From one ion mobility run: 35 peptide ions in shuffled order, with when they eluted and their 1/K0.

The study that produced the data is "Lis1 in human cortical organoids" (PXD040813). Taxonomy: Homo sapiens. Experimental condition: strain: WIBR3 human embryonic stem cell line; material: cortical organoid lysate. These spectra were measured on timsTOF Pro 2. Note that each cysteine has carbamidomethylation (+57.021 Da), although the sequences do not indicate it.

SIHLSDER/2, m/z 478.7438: 9.0 min, 1/K0 0.804
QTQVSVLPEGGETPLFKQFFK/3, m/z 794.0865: 76.8 min, 1/K0 0.877
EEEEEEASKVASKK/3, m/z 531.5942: 8.0 min, 1/K0 0.766
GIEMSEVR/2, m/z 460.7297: 21.9 min, 1/K0 0.777
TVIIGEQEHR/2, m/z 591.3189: 13.0 min, 1/K0 0.905
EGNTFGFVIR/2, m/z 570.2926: 53.2 min, 1/K0 0.856
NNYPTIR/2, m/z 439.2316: 16.0 min, 1/K0 0.746
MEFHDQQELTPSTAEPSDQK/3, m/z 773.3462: 34.4 min, 1/K0 0.866
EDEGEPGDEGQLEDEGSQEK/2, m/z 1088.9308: 25.0 min, 1/K0 1.094
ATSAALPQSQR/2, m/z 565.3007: 10.7 min, 1/K0 0.844
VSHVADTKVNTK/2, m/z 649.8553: 3.9 min, 1/K0 0.920
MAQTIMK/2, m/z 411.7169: 13.1 min, 1/K0 0.722
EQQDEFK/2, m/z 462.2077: 5.7 min, 1/K0 0.794
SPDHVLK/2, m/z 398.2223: 3.7 min, 1/K0 0.728
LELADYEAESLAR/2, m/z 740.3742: 53.6 min, 1/K0 0.973
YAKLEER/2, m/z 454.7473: 4.1 min, 1/K0 0.800
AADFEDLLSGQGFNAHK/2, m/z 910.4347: 59.7 min, 1/K0 1.104
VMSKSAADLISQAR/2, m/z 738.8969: 33.6 min, 1/K0 0.972
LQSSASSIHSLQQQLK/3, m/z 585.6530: 33.3 min, 1/K0 0.830
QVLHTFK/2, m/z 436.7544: 10.9 min, 1/K0 0.797
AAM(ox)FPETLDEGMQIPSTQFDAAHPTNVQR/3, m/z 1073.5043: 63.6 min, 1/K0 1.025
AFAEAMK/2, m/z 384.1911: 13.9 min, 1/K0 0.687
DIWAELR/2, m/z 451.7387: 57.0 min, 1/K0 0.790
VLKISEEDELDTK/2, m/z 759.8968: 33.3 min, 1/K0 0.996
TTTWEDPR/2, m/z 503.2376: 17.5 min, 1/K0 0.797
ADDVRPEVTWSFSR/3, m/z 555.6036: 48.0 min, 1/K0 0.753
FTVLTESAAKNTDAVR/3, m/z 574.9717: 34.3 min, 1/K0 0.795
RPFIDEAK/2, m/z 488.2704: 13.1 min, 1/K0 0.825
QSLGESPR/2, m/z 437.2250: 7.2 min, 1/K0 0.789
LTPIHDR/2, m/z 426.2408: 6.3 min, 1/K0 0.761
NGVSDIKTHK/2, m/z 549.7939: 2.6 min, 1/K0 0.830
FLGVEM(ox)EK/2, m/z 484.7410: 27.1 min, 1/K0 0.796
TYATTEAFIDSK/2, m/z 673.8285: 37.6 min, 1/K0 0.912
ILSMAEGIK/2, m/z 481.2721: 36.8 min, 1/K0 0.784
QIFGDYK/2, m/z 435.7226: 26.5 min, 1/K0 0.756